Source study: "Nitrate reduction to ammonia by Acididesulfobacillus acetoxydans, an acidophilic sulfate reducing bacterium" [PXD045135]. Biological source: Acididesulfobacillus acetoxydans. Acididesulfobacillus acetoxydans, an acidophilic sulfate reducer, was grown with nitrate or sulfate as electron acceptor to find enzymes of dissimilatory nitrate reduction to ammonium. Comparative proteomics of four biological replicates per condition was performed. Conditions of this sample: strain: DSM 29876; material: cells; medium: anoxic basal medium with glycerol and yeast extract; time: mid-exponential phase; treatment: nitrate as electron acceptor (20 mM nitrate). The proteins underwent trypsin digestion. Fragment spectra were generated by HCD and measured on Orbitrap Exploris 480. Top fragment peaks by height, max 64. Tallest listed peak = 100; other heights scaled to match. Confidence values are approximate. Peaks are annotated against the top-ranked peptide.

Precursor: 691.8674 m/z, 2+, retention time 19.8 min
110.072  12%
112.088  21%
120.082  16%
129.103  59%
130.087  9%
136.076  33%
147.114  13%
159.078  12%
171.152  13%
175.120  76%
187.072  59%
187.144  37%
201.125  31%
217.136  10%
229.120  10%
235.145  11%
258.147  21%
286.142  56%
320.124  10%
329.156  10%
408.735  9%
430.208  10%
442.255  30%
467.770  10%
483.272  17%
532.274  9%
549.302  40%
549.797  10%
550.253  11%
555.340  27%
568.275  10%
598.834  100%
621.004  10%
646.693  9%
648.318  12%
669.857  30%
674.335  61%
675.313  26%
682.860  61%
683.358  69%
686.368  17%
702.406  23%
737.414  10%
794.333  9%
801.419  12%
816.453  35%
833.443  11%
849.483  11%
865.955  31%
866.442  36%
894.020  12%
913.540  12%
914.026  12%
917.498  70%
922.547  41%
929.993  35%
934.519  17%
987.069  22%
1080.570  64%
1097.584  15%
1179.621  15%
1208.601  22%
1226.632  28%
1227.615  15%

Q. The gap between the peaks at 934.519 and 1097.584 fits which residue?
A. A residue mass of 163.063, that of tyrosine (Y), matches the observed gap of 163.065.

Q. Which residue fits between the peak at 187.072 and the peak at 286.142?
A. The difference is 99.070, which corresponds to valine (V), residue mass 99.068.

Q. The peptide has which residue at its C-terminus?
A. R, that is, arginine.

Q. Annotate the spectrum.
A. 175.120 y1, 934.519 y7, 467.770 y7^2, 1097.584 y8, 549.302 y8^2, 598.834 y9^2, 187.072 b2, 286.142 b3, 550.253 b5, 1208.601 b10, 442.255 y3-NH3, 555.340 y4-NH3, 702.406 y5-NH3, 816.453 y6-NH3, 408.735 y6-NH3^2, 917.498 y7-NH3, 1080.570 y8-NH3, 1179.621 y9-NH3, 794.333 b7-NH3, 159.078 a2, 258.147 a3, 682.860 parent-H2O^2, 683.358 parent-NH3^2, 201.125 EV-CO internal, 229.120 EV internal, 112.088 Imm-R-NH3, 120.082 Imm-F, 136.076 Imm-Y

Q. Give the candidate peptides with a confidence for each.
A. GEVYTNFIQRR (almost certain)